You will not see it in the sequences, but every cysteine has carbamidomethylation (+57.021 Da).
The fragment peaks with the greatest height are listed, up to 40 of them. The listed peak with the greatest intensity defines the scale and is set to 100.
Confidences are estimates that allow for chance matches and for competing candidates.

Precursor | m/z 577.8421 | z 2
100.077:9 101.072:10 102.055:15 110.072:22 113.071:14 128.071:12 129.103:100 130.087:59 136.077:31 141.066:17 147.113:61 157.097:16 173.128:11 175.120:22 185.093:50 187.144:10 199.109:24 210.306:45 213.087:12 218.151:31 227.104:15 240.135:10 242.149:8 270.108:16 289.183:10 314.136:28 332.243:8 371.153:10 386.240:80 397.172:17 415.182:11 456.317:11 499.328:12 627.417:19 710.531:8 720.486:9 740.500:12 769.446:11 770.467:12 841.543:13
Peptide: [+26.0157]-TGETIKIPAAK [0.85] or another sequence or form [0.15]
Modified residues: an acetaldehyde adduct on the N-terminus | Explained intensity: 66% | Bonds covered: 10 of 10 | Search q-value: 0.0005 | Protein match: DNA-binding protein HU family (hupB3, Q0K1U9) | Residues: 65-75 | Measured neutral mass: 1153.670 Da | Order not shown by the fragments: none
Ion assignments:
* 100.08 = a1
* 102.06 = imm. E
* 128.07 = b1
* 129.10 = y1-H2O
* 130.09 = y1-NH3
* 147.11 = y1
* 157.10 = a2
* 185.09 = b2
* 218.15 = y2
* 240.14 = internal-PAA
* 289.18 = y3
* 314.14 = b3
* 386.24 = y4
* 397.17 = b4-H2O
* 415.18 = b4
* 456.32 = internal-TIKI
* 499.33 = y5
* 627.42 = y6
* 740.50 = y7
* 769.45 = b7
* 841.54 = y8

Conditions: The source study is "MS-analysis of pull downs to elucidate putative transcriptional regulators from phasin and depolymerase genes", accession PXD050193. The material is from Cupriavidus necator H16. Proteins were cut into peptides with trypsin. Tandem mass spectra were obtained on Q Exactive HF. Peaks come from MaxQuant's processed lists, in which most multiply charged fragments are given as 1+.